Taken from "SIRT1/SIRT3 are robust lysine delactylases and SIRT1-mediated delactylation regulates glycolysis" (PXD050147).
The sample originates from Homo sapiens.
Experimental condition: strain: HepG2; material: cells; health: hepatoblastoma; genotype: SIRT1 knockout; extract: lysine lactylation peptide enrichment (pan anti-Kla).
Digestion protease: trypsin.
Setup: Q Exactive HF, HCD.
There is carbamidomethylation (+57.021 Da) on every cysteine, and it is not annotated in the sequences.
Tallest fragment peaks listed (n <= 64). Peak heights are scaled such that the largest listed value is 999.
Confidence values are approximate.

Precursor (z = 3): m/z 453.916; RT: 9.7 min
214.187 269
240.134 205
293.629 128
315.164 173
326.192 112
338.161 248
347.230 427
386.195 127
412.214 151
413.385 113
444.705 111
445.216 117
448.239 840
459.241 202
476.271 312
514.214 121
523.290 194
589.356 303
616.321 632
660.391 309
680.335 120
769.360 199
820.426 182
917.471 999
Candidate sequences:
1. KGEKPCALEK(lac)K (tentative, 55%)
2. KGEKPCALEKK(lac) (doubtful, 20%)
The doubt is over which residue is modified.
Observed mass: 1358.726 Da
What each peak is (best match):
315.164 → b(3)
347.230 → y(2)
386.195 → b(7) 2+
448.239 → p-NH3 3+
459.241 → y(7) 2+
476.271 → y(3)
523.290 → y(8) 2+
589.356 → y(4)
616.321 → y(10) 2+
660.391 → y(5)
820.426 → y(6)
917.471 → y(7)